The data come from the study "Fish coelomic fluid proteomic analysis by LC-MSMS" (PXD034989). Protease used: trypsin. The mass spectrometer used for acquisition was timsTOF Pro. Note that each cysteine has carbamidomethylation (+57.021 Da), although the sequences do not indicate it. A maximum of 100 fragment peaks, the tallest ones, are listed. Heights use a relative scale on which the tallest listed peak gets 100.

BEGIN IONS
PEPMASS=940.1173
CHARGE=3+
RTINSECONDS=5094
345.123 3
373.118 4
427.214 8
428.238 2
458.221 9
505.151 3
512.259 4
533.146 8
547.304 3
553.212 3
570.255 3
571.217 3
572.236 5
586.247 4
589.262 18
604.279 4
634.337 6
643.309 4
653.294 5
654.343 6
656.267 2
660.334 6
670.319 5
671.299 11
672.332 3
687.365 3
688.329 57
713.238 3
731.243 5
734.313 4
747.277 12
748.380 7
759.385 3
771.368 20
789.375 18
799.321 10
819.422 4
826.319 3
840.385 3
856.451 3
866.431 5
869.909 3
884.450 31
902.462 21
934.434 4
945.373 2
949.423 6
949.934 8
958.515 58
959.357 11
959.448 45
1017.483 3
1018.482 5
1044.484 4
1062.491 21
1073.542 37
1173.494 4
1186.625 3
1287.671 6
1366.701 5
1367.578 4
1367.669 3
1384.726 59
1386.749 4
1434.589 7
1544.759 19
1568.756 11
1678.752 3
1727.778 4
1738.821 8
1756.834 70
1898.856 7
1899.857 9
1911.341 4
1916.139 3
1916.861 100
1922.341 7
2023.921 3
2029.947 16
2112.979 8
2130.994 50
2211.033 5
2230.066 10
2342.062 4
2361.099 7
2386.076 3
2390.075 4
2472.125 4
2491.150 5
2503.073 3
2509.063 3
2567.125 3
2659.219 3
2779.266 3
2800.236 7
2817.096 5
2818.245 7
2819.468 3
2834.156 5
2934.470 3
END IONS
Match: TNLEMVTICPDCPTLDPLNSTEGLK
Probability: 99%
Could also be: -
Molecular formula: C118H196N30O43S3
Monoisotopic mass: 2817.3235 Da
Bonds covered: 15 of 24
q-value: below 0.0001
Source protein: Alpha-2-HS-glycoprotein-like (LOC116058870, A0A8D0DDI5)
Observed mass: 2817.330 Da
Explained peaks: int CPD = 373.12, int PTLD = 427.21, b4 = 458.22, int CPDC = 533.15, y5 = 547.30, int PDCPT = 571.22, b5-NH3 = 572.24, b5 = 589.26, y6 = 634.34, a6 = 660.33, b6-H2O = 670.32, b6-NH3 = 671.30, b6 = 688.33, y7 = 748.38, b7-H2O = 771.37, b7 = 789.38, y16-H2O(2+) = 869.91, b8-H2O = 884.45, b8 = 902.46, precursor-NH3(3+) = 934.43, y17-H2O(2+) = 949.93, y9 = 958.52, b9-H2O = 1044.48, b9 = 1062.49, y10 = 1073.54, y11 = 1186.63, y12 = 1287.67, y13 = 1384.73, b12 = 1434.59, y14 = 1544.76, b15-H2O = 1727.78, y16-H2O = 1738.82, y16 = 1756.83, y17-H2O = 1898.86, y17-H2O 13C = 1899.86, y17 = 1916.86, y18 = 2029.95, y19-H2O = 2112.98, y19 = 2130.99, y20 = 2230.07, y21 = 2361.10, y22-H2O = 2472.13